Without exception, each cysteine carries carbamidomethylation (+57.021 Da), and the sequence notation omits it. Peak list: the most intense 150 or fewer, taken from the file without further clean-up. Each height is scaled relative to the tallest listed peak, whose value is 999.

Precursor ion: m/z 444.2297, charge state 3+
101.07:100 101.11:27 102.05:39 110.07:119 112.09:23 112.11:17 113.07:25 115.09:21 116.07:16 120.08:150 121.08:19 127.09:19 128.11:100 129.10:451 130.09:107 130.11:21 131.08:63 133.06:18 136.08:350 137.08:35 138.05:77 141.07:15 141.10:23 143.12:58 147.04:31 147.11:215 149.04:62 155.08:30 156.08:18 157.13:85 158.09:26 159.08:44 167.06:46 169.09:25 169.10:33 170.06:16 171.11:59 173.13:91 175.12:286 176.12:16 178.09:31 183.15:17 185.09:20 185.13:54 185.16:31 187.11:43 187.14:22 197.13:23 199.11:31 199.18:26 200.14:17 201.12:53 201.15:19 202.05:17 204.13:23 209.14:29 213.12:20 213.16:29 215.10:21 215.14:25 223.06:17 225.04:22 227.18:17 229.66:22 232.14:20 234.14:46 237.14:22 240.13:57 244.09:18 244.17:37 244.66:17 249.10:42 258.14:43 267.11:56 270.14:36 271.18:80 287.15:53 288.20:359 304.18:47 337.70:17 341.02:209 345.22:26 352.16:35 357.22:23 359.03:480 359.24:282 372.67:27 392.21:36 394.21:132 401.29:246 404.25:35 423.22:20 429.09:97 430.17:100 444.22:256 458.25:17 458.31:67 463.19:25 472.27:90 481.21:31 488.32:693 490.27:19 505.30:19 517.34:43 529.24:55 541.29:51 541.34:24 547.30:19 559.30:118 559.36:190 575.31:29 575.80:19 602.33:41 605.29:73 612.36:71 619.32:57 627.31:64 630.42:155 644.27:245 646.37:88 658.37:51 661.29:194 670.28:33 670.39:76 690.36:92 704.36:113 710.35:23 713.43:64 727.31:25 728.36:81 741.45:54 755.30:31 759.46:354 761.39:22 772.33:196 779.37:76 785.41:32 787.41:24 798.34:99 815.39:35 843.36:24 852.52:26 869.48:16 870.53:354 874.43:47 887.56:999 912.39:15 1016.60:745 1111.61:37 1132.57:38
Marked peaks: immonium Q at 101.07; immonium E at 102.05; immonium H at 110.07; immonium R-NH3 at 112.09; immonium Y at 136.08; immonium Y iso1 at 137.08; y1-NH3 at 158.09; y1 at 175.12; y1 iso1 at 176.12; y3++ at 201.15; y4++ at 244.66; y2-NH3 at 271.18; y2 at 288.20; HVD internal at 352.16; y3 at 401.29; b3 at 430.17; EHVD internal at 481.21; y4 at 488.32; b4 at 529.24; y5-H2O at 541.34; y5 at 559.36; y10-H2O++ at 575.31; y10-NH3++ at 575.80; b5 at 644.27; y6-NH3 at 670.39; b6-NH3 at 755.30; b6 at 772.33; y7-NH3 at 785.41; b7 at 843.36; b8-H2O at 912.39
Leading candidate: YEHVDQASIIR
Confidence in the match: 0.99
Mods: none; Calculated mass: 1329.6677 Da; Precursor mass error: -0.3 ppm; Share of listed intensity explained: 27%; Bonds covered: 8 of 10; Measured neutral mass: 1329.667 Da; Residues the ladder does not order: Y1-H3

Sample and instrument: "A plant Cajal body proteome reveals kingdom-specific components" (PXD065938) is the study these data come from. Sample organism: Nicotiana benthamiana. The sample: material: leaf nuclear fractions and isolated Cajal bodies; extract: fluorescence-activated sorted nuclei and particles, crosslink reversed; method: label-free, Orbitrap Exploris 480, top20 HCD; pooled peak list. Proteins were proteolysed with trypsin. Note that fragments of known charge are reported as if singly charged.